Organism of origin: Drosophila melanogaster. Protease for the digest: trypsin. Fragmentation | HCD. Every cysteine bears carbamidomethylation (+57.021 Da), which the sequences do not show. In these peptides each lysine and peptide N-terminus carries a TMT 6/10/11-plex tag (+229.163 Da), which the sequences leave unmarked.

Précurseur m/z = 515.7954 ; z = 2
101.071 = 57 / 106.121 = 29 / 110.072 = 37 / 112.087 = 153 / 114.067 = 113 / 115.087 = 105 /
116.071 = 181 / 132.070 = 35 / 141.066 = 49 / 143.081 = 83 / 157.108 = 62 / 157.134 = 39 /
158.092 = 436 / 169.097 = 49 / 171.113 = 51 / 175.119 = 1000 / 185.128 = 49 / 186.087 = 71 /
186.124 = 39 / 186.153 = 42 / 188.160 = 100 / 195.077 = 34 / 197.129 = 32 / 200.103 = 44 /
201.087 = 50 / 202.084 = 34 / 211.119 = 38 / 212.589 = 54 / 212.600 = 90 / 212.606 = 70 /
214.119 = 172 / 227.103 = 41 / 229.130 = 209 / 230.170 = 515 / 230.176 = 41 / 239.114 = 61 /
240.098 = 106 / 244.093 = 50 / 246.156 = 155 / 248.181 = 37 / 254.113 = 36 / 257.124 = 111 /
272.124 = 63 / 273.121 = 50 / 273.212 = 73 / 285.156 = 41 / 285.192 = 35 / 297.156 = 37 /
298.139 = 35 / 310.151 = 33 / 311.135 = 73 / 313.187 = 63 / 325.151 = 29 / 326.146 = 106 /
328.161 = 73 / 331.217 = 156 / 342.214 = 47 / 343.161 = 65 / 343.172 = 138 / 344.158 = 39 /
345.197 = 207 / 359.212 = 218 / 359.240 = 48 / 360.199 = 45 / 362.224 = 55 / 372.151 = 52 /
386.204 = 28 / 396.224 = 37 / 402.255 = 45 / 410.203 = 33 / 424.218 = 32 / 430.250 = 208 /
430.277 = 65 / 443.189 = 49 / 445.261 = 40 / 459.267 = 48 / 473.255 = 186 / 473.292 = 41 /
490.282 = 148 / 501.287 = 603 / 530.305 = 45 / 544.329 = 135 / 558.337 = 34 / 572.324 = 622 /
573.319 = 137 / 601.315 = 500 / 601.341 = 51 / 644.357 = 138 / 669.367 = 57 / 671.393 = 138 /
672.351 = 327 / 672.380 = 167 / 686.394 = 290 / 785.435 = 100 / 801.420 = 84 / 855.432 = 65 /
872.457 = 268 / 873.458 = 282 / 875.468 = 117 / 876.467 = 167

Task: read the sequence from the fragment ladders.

A neutral mass of 1029.576 Da follows from the precursor at m/z 515.7954 with charge 2+.

Series: y; read from: C-terminus; start: water plus a proton (19.018):
y1 175.119: +156.101 = R
y2 246.156: +71.037 = A
y3 360.199: +114.043 = N
y4 459.267: +99.068 = V
y5 530.305: +71.038 = A
y6 601.341: +71.036 = A
y7 672.380: +71.039 = A
Last y ion to whole peptide (MH+): 358.20 = E with the terminal +229.16

b ions: N-terminus first, starting mass one proton (1.007):
b1 359.212: +358.205 = E with the terminal +229.16
b2 430.250: +71.038 = A
b3 501.287: +71.037 = A
b4 572.324: +71.037 = A
b5 671.393: +99.069 = V
b6 785.435: +114.042 = N
Final b -> MH+ less water: 227.14 = a gap, perhaps A + R, or L/I + N, or Q + V

Assigned peptide EAAAVNAR, theoretical mass 1029.577 Da.

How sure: 99%
Annotation: 112.087 imm. R-17, 157.108 y1-18, 158.092 y1-17, 175.119 y1, 214.119 internal AAA, 229.130 y2-17, 230.170 tag ion, 246.156 y2, 285.156 internal AVN, 313.187 internal AAAV, 331.217 a1, 343.172 y3-17, 359.212 b1, 360.199 y3, 402.255 a2, 430.250 b2, 459.267 y4, 473.292 a3, 501.287 b3, 530.305 y5, 544.329 a4, 572.324 b4, 601.341 y6, 671.393 b5, 672.380 y7, 785.435 b6